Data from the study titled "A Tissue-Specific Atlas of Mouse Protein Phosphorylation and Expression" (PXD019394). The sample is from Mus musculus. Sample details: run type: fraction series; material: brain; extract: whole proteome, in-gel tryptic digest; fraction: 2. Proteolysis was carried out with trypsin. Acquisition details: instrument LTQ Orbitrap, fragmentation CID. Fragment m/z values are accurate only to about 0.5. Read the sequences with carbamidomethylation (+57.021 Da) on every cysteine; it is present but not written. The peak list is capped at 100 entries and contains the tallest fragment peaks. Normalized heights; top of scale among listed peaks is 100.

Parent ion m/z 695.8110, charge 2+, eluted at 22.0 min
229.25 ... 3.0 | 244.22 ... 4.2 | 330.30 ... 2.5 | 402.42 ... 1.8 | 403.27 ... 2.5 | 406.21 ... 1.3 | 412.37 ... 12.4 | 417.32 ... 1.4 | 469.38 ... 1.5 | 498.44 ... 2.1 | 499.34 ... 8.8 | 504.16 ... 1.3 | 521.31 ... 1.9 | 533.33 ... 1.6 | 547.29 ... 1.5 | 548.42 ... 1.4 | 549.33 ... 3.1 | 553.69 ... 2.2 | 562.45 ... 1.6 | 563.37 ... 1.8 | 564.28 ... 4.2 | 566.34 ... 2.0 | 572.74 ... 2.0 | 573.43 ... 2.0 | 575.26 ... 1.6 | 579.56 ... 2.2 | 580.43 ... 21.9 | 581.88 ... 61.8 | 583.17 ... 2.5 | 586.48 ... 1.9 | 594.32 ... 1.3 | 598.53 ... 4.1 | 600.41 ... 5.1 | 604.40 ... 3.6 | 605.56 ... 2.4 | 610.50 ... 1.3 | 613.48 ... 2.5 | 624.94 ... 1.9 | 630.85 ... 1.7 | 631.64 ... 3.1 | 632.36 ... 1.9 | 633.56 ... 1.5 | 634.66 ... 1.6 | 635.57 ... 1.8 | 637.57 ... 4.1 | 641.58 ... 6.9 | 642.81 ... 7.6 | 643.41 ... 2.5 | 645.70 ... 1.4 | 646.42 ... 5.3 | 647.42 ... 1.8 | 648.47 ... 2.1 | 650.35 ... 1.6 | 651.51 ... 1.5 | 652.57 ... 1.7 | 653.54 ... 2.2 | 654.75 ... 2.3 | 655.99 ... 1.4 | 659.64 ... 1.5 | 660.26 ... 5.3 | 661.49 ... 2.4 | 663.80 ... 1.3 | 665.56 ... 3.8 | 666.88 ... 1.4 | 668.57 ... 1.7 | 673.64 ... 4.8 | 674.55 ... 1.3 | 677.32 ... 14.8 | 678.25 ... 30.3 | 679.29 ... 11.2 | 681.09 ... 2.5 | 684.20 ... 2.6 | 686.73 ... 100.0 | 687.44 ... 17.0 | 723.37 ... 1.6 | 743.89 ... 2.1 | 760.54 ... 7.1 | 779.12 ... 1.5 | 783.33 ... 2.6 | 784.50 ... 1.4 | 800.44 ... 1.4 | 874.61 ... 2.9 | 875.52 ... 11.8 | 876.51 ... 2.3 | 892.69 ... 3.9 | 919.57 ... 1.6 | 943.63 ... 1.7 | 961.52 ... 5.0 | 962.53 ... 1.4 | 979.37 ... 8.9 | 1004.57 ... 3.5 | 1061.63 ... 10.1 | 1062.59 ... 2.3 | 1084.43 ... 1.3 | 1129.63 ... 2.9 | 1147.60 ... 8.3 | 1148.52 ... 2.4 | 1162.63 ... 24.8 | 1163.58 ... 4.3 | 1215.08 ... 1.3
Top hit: VETGEN(deam)CTSPAPK
Confidence: near certain, 99%
Modified residues: deamidation on N6; Error: -0.5 ppm; Share of listed intensity explained: 54%; Bond coverage: 10 of 12; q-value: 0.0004; Protein match: Inositol 1,4,5-trisphosphate-gated calcium channel ITPR1 (Itpr1, P11881); Protein's organism: Mus musculus
Peaks accounted for: 686.73 parent-H2O++, 581.88 y11++, 1162.63 y11, 412.37 y4, 875.52 y8, 1061.63 y10, 979.37 b9, 499.34 y5, 1147.60 b11, 760.54 y7, 646.42 y12++, 600.41 y6, 961.52 b9-H2O, 1163.58 y11 13C, 244.22 y2, 1004.57 y9, 229.25 b2, 1129.63 b11-H2O, 613.48 b6-H2O, 330.30 b3, 1148.52 b11 13C, 1062.59 y10 13C, 876.51 y8 13C, 498.44 b5-H2O